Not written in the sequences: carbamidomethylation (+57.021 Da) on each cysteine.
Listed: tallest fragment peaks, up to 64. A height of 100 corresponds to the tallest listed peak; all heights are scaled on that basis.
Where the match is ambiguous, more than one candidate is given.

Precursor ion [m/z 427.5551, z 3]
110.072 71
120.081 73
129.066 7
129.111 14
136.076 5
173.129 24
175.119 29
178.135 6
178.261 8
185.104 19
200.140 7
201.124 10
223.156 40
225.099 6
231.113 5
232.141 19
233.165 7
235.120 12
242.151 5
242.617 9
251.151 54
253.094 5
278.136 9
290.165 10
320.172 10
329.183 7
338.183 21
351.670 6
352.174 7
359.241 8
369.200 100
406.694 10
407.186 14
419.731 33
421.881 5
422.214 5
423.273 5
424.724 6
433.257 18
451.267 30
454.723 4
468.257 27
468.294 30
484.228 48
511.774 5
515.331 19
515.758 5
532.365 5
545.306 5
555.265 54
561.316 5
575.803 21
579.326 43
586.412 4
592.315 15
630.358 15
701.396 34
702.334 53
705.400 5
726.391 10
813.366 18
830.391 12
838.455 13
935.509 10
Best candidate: HLSLQFADHGR
How sure: 0.99
Monoisotopic mass: 1279.6422 Da
Explained intensity: 72%
Cleavages seen: 9 of 10
Interpreted peaks: 110.072 [H immonium] | 120.081 [F immonium] | 173.129 [internal LS-CO] | 175.119 [y1] | 185.104 [y3^2] | 201.124 [internal LS] | 223.156 [a2] | 225.099 [internal DH-CO] | 232.141 [y2] | 242.151 [internal LQ] | 242.617 [y4^2] | 251.151 [b2] | 253.094 [internal DH] | 278.136 [y5^2] | 290.165 [b5^2] | 320.172 [b3-H2O] | 329.183 [internal SLQ] | 338.183 [b3] | 351.670 [y6^2] | 352.174 [y3-NH3] | 369.200 [y3] | 406.694 [y7-H2O^2] | 407.186 [y7-NH3^2] | 421.881 [parent-NH3^3] | 422.214 [parent-NH3^3 iso1] | 423.273 [a4] | 433.257 [b4-H2O] | 451.267 [b4] | 484.228 [y4] | 515.758 [y9^2] | 555.265 [y5] | 561.316 [b5-H2O] | 579.326 [b5] | 702.334 [y6] | 726.391 [b6] | 813.366 [y7-NH3] | 830.391 [y7]

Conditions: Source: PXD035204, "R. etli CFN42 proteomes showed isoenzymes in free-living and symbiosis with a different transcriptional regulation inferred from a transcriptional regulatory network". The sample is from Rhizobium etli CFN 42. The sample: strain: CFN42; material: free-living cells; setting: free-living culture; time: 6 h growth; medium: minimal medium with ammonium chloride and succinate. Peptides were produced with trypsin as the protease. Note that the data were acquired on LTQ with HCD fragmentation.